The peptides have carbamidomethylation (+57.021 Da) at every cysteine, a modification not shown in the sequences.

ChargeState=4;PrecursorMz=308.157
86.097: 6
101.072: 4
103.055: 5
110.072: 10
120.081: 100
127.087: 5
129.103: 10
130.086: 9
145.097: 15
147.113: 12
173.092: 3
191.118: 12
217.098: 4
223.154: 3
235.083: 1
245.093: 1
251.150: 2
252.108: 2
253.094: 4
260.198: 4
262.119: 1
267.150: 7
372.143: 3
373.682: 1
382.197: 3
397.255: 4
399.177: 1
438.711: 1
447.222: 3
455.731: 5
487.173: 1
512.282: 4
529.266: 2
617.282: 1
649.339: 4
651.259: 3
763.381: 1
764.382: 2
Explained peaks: imm(L/I) = 86.097, imm(H) = 110.072, imm(F) = 120.081, y1-H2O = 129.103, y1-NH3 = 130.086, a2 = 145.097, y1 = 147.113, b2 = 173.092, internal HL-CO = 223.154, internal HL = 251.150, internal NH = 252.108, internal HD = 253.094, y2 = 260.198, internal FN = 262.119, y6-NH3++ = 373.682, y6++ = 382.197, y3 = 397.255, internal FNH = 399.177, y7-NH3++ = 447.222, y7++ = 455.731, y4 = 512.282, y8++ = 529.266, y5 = 649.339, y6 = 763.381
Best candidate: TAFFNHDHLK (prob. 99%)
Modified residues: none; Elemental formula: C57H80N16O15; Cleavages seen: 8 of 9; Neutral mass: 1228.599 Da

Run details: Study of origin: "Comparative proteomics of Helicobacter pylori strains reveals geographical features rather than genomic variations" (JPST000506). Bacterial cell lysates digested with trypsin, with phosphopeptide analysis; LC-MS/MS on Q Exactive and TripleTOF 5600 instruments. Recorded for this sample: organism: Helicobacter pylori. The proteins had been digested by trypsin.